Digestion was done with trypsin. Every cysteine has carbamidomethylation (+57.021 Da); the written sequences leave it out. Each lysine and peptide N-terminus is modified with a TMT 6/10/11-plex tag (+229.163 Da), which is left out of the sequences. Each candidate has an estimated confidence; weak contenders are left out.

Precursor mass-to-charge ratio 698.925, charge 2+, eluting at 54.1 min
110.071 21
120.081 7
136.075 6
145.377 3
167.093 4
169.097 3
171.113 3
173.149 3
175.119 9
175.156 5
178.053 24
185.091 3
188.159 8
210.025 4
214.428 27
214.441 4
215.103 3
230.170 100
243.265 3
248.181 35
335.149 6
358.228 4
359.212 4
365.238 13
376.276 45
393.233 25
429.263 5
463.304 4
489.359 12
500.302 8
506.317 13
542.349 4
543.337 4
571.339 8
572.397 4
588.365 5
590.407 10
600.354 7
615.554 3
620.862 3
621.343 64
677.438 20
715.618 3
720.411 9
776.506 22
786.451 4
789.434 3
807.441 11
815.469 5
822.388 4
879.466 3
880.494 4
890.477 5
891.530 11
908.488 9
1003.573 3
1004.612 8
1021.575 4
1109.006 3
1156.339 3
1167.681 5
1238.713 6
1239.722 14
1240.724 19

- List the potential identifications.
  YLDVSTLK
Conf.: 0.99

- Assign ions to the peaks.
  Y immonium 136.08, internal-DV 215.10, whole tag 230.17, a1 365.24, y1 376.28, b1 393.23, y2 489.36, b2 506.32, y3-H2O 572.40, y3 590.41, b3 621.34, y4 677.44, b4 720.41, y5 776.51, b5-H2O 789.43, b5 807.44, a6 880.49, b6-H2O 890.48, y6 891.53, b6 908.49, b7-H2O 1003.57, y7 1004.61, b7 1021.58

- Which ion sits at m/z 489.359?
  The m/z 489.359 peak is y2, meaning the last 2 residues (LK), charge 1+.

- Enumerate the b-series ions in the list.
  b1, b2, b3, b4, b5, b6 and b7.